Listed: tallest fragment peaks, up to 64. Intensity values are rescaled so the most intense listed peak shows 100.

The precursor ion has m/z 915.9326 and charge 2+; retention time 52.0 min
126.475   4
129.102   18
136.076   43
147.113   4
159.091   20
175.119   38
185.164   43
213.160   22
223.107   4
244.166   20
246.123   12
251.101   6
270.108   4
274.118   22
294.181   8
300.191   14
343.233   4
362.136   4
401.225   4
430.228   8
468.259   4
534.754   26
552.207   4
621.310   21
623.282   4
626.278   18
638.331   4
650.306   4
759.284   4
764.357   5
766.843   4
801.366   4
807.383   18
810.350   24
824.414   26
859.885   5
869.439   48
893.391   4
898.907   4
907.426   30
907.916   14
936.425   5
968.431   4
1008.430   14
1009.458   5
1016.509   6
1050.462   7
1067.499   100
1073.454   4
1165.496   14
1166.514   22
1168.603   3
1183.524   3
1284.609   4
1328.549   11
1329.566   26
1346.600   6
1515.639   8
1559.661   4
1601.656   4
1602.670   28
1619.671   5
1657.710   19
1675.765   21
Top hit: LVSWYDNEWGYSRR
ID confidence: good, 90%
Elemental formula: C84H115N23O24
Intensity explained: 48%
Cleavages seen: 6 of 13
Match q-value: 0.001
Protein match: Glyceraldehyde-3-phosphate dehydrogenase (GPD, Q8WZN0)
Residues: 309-322
Protein's organism: Sordaria macrospora
Residues whose order the peaks leave open: L1-V2, W4-D6, N7-E8, G10-R13
Ion assignments:
1067.50	y8
136.08	imm(Y)
185.16	a2
175.12	y1
824.41	y6
274.12	int(SW)
213.16	b2
621.31	y5-NH3
159.09	imm(W)
807.38	y6-NH3
300.19	b3
1165.50	y9-NH3
246.12	int(SW-CO)
251.10	int(YS)
936.43	y7-NH3
764.36	b6
638.33	y5
401.23	y3-NH3
223.11	int(YS-CO)
468.26	b4-H2O
552.21	int(SWYD)

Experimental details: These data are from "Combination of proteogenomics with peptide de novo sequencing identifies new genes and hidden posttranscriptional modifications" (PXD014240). Sample source (organism): Sordaria macrospora. Conditions of this sample: strain: R19027 (wild type); genotype: wild type; genome: PRJNA391581; material: mycelium; time: 7 days; medium: BMM liquid medium; method: trypsin digestion, pH 8. Protease for the digest: trypsin.